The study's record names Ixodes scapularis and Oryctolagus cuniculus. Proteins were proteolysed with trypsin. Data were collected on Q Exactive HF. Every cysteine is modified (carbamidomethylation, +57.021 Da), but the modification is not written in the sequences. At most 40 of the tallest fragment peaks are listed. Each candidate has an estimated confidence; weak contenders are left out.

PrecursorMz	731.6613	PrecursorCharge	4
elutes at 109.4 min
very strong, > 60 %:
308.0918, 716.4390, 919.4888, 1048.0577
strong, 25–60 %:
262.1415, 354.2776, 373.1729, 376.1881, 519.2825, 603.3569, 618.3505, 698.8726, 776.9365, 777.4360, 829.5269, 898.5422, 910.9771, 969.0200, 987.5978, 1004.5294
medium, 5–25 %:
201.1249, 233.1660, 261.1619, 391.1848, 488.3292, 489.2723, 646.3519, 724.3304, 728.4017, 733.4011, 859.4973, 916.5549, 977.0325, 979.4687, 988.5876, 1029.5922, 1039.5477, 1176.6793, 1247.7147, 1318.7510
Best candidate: KVFLDLLSAVGNNPHAAFGLQLVKEDK [99%]
Mods: none
Theoretical neutral mass: 2922.5967 Da
What each peak is: 262.14 [y2]; 391.18 [y3]; 519.28 [y4]; 618.35 [y5]; 859.50 [y7]; 1029.59 [y9]; 1176.68 [y10]; 1247.71 [y11]; 1318.75 [y12]; 728.40 [y13(2+)]; 776.94 [y14(2+)]; 919.49 [y17(2+)]; 969.02 [y18(2+)]; 646.35 [y18(3+)]; 1004.53 [y19(2+)]; 1048.06 [y20(2+)]; 488.33 [b4]; 603.36 [b5]; 716.44 [b6]; 829.53 [b7]; 916.55 [b8]; 987.60 [b9]; 373.17 [y3-18]; 910.98 [y17-17(2+)]; 1039.55 [y20-17(2+)]; 898.54 [b8-18]; 201.12 [LS internal]; 233.17 [FL-28 internal]; 261.16 [FL internal]; 376.19 [FLD internal]; 489.27 [FLDL internal]; 777.44 [y14(2+) isotope]